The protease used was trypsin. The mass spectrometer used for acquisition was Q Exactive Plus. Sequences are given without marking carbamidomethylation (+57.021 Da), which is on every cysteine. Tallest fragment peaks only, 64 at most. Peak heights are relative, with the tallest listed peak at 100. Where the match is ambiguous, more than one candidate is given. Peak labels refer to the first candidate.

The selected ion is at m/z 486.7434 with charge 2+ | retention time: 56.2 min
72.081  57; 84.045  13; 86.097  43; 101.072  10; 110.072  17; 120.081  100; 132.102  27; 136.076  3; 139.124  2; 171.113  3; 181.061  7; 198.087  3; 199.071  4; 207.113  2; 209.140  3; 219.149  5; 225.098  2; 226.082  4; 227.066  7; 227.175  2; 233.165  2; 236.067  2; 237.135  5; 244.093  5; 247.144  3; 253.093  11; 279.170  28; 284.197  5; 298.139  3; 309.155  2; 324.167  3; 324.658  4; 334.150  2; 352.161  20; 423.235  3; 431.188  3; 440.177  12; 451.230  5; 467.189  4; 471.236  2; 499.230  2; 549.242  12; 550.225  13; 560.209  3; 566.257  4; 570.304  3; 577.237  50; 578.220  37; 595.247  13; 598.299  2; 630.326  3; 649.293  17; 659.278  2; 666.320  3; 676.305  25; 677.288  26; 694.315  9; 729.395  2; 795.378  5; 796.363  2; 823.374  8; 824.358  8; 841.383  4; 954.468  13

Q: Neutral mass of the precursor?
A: Taking the proton mass 1.00728 off the m/z and then multiplying by 2 gives 971.472 Da.

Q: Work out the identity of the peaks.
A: 72.081 is Imm-V, 84.045 is Imm-Q-NH3, 86.097 is Imm-L/I, 101.072 is a1, 110.072 is Imm-H, 120.081 is Imm-F, 132.102 is y1, 209.140 is HV-CO internal, 219.149 is VF-CO internal, 225.098 is DH-CO internal, 226.082 is b2-H2O, 227.066 is b2-NH3, 237.135 is HV internal, 244.093 is b2, 247.144 is VF internal, 253.093 is DH internal, 279.170 is y2, 352.161 is VDH internal, 440.177 is b4-H2O, 451.230 is VDHV internal, 467.189 is DVDH internal, 499.230 is DHVF internal, 577.237 is b5-H2O, 578.220 is b5-NH3, 595.247 is b5, 630.326 is y5, 666.320 is a6, 676.305 is b6-H2O, 677.288 is b6-NH3, 694.315 is b6, 729.395 is y6, 823.374 is b7-H2O, 824.358 is b7-NH3, 841.383 is b7

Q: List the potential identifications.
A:
#1 QDVDHVFL (98%)

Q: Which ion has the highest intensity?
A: Peak at m/z 120.081, assigned Imm-F: the immonium ion of phenylalanine.

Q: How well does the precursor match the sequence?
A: Error +1.0 ppm vs. calculated m/z 486.7429.

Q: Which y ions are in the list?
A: y1, y2, y5 and y6.

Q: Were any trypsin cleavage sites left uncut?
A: No.